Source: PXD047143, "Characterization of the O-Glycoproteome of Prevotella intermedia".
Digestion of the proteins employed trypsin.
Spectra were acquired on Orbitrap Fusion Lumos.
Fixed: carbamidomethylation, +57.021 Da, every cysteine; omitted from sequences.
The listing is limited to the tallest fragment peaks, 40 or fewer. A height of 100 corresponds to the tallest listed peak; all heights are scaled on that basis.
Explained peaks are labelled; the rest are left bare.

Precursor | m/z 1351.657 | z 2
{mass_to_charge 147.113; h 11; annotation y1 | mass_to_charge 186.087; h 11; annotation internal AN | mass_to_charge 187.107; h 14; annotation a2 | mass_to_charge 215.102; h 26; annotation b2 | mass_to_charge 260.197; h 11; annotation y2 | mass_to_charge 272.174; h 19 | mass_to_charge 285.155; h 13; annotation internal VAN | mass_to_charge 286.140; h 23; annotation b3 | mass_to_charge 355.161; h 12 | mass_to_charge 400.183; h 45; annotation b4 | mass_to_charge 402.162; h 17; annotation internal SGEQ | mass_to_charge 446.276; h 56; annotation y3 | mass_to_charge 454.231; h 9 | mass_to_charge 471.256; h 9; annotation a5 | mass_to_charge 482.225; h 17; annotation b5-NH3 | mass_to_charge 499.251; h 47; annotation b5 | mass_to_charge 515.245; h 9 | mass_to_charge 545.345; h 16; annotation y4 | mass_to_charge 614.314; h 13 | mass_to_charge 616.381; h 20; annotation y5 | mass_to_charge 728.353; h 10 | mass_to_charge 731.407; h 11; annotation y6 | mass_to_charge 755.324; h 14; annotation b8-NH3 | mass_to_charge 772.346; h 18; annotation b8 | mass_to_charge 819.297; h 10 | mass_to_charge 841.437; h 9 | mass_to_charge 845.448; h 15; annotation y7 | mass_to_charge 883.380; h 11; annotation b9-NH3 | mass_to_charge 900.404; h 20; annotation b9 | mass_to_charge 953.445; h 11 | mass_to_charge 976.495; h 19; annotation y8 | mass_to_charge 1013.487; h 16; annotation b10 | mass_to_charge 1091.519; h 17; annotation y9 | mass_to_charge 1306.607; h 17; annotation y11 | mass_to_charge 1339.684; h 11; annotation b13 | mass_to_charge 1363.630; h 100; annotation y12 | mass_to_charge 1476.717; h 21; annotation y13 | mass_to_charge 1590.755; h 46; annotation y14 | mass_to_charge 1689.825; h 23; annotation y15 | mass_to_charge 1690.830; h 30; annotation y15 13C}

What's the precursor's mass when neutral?
It comes to 2701.299 Da, via (m/z − 1.00728) × 2.

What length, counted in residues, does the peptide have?
Its length is 25 residues.

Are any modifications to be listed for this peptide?
No, nothing to report.

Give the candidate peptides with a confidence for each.
1. DVANVSGEQIVNIGSQDMNDAVWLK - near certain

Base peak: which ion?
For m/z 1363.630, the assignment is y12: the last 12 residues (GSQDMNDAVWLK), charge 1+.

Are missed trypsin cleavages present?
Count: 0.